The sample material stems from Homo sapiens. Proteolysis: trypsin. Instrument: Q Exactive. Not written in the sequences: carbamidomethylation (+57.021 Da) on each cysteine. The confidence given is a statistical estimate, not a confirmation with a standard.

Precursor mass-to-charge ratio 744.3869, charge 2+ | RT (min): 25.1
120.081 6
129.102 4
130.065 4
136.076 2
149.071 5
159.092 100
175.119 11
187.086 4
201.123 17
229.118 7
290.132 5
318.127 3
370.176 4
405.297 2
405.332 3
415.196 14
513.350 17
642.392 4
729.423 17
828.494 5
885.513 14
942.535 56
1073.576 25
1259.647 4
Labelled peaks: W immonium (159.092); y1 (175.119); a2 (201.123); b2 (229.118); int. WM-28 (290.132); int. WM (318.127); b3 (415.196); y4 (513.350); y5 (642.392); y6 (729.423); y7 (828.494); y8 (885.513); y9 (942.535); y10 (1073.576); y11 (1259.647)
Peptide candidates:
* DIWMGGVSEPLKR, 0.99
Mods: none
Formula: C66H106N18O19S
Calculated monoisotopic mass: 1486.7602 Da
Intensity explained: 90%
Bonds covered: 9 of 12
Organism: Homo sapiens
Neutral mass: 1486.759 Da
Termini: one end was not made by the enzyme